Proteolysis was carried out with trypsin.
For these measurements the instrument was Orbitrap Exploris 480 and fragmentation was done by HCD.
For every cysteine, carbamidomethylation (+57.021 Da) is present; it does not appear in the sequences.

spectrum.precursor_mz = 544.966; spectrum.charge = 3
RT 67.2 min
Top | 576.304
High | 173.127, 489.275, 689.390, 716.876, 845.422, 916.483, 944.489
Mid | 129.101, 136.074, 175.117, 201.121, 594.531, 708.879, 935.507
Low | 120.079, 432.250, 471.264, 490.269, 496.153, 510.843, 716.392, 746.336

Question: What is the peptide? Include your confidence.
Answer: TVNRPYGGVLSGSAVR
Match confidence: 99%

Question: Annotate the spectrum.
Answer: 175.117 y1; 432.250 y4; 489.275 y5; 576.304 y6; 689.390 y7; 716.876 y14(2+); 201.121 b2; 471.264 b4; 845.422 b8; 944.489 b9; 173.127 a2; 136.074 immonium Y

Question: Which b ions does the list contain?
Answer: b2, b4, b8 and b9.